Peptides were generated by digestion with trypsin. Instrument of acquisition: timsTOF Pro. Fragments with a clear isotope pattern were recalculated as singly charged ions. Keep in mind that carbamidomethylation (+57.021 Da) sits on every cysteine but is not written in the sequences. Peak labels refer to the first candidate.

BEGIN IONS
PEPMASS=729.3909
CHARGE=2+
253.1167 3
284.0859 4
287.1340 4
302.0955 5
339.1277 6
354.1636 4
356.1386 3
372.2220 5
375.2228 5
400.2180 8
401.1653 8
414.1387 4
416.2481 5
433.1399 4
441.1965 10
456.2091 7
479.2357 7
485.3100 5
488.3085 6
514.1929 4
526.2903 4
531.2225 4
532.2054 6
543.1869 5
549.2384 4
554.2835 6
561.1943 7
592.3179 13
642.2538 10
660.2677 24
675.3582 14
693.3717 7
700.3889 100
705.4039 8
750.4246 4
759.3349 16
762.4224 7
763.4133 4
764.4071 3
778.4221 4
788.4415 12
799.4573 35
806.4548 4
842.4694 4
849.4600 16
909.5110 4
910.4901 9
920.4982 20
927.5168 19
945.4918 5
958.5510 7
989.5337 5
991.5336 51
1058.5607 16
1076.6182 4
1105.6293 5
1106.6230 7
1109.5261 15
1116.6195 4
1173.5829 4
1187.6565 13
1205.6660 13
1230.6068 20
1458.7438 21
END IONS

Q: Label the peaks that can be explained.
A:
253.1167: y2
287.1340: b4
354.1636: y3
372.2220: a5
400.2180: b5
750.4246: a9
778.4221: b9
849.4600: b10
920.4982: b11
945.4918: y10
991.5336: b12
1058.5607: y11
1187.6565: b14-18
1205.6660: b14

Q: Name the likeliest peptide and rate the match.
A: ASAGLLGAHAAAITAY
Est. probability: 99%

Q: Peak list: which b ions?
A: b4, b5, b9, b10, b11, b12 and b14.

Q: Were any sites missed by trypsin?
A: None were missed.

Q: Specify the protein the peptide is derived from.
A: Complement C4-A (C4A, P0C0L4), residues 1183 to 1198 (not unique: other genes encoding it, 1).